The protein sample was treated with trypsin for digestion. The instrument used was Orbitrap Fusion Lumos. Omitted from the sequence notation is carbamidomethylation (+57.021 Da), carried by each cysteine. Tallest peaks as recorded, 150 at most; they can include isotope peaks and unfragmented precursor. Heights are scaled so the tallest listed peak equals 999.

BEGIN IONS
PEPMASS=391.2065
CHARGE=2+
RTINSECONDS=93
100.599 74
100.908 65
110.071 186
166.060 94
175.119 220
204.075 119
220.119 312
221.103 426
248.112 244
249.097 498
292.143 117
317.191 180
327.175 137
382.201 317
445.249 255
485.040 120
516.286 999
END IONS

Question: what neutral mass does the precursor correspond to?
First m/z − 1.00728, then × 2: 780.398 Da.

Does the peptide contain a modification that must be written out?
No modifications to list.

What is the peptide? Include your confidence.
  QHAQAAR (secure, 99%)

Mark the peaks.
110.07: H immonium
175.12: y1
248.11: b2-H2O
249.10: b2-NH3
317.19: y3
327.18: y6²⁺
382.20: parent-H2O²⁺
445.25: y4
516.29: y5

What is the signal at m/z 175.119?
m/z 175.119 is assigned as y1, that is, the last residue (R), charge 1+.

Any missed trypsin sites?
Zero missed sites.

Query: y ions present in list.
y1, y3, y4, y5 and y6.

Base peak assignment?
Ion y5 is the peak at m/z 516.286: the last 5 residues (AQAAR), charge 1+.